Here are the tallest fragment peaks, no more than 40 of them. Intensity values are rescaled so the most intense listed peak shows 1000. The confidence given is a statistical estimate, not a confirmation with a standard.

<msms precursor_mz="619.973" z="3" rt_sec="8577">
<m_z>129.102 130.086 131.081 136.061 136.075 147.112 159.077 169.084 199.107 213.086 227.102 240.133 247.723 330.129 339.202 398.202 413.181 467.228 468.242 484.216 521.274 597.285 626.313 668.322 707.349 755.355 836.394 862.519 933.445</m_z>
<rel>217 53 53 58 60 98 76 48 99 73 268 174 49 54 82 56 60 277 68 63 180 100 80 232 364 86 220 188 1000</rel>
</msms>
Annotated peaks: y1 = 147.112, y5 = 521.274, y6 = 707.349, y7 = 836.394, y8 = 933.445, y8++ = 467.228, b2 = 159.077, b5 = 398.202, b7 = 626.313, b8 = 755.355, y1-H2O = 129.102, y1-NH3 = 130.086, a2 = 131.081, int(PE-CO) = 199.107, int(PE) = 227.102, int(PAA) = 240.133, int(EEA) = 330.129, int(PAAV) = 339.202, int(PEW) = 413.181, int(PAAVE) = 468.242, int(PEWA) = 484.216, int(PAAVEE) = 597.285
Proposed peptide: ASPAAVEEAVPEWASCLK - confident, 99%
Molecular formula: C82H128N20O27S
Calculated mass: 1856.8978 Da
Matched intensity: 84%
Backbone bonds with an ion: 9 of 17
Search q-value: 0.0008
Order not shown by the fragments: A1-S2, P3-A5, V6-E7, A9-V10, A14-L17

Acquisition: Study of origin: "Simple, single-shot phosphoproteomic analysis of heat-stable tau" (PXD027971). Species listed for the study: Macaca mulatta and Rattus norvegicus. Proteins were cut into peptides with trypsin. Instrument: Q Exactive.